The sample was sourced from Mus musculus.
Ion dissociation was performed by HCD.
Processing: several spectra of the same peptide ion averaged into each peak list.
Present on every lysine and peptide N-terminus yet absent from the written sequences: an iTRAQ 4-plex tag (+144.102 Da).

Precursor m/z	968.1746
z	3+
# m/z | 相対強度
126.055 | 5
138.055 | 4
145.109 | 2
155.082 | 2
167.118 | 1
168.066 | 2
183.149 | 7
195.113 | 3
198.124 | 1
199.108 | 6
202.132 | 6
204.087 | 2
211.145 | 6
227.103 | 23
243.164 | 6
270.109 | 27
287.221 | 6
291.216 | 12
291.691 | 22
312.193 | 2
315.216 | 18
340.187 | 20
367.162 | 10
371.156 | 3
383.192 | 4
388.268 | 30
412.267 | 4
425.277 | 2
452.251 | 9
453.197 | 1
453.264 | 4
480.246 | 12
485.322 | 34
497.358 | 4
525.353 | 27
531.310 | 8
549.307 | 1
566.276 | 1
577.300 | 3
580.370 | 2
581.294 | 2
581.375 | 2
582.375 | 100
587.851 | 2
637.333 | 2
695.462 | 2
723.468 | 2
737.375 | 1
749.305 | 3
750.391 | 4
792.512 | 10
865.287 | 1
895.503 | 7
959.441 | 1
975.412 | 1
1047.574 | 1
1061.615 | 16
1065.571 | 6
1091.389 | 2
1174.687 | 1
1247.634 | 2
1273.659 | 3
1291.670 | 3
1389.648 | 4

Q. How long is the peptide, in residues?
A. It contains 25 residues.

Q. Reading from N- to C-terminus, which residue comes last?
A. The residue is lysine (K).

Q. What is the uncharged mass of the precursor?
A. 2901.502 Da, the result of (m/z minus 1.00728) times 3.

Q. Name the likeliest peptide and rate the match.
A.
1. GIPLPTGDTS(ph)PEPELLPGDPLPPPK (strong)
2. GIPLPTGDT(ph)SPEPELLPGDPLPPPK (very weak)

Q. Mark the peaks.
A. 291.216 = y1, 388.268 = y2, 485.322 = y3, 243.164 = y3 2+, 582.375 = y4, 291.691 = y4 2+, 695.462 = y5, 792.512 = y6, 1061.615 = y9, 531.310 = y9 2+, 587.851 = y10 2+, 202.132 = b1, 315.216 = b2, 412.267 = b3, 525.353 = b4, 895.503 = b8, 1389.648 = b12, 1065.571 = b10-H3PO4, 1291.670 = b12-H3PO4, 287.221 = a2, 497.358 = a4, 155.082 = PG internal, 167.118 = PP-CO internal, 183.149 = IP-CO internal, 195.113 = PP internal, 199.108 = PT internal, 211.145 = IP internal, 227.103 = PE internal, 270.109 = PGD internal, 312.193 = LPT internal, 340.187 = PEL internal, 367.162 = PGDP internal, 371.156 = PTGD internal, 383.192 = LPGD internal, 453.197 = PEPE internal, 480.246 = PGDPL internal, 566.276 = PEPEL internal, 577.300 = PGDPLP internal, 581.294 = PLPTGD internal, 145.109 = cleaved tag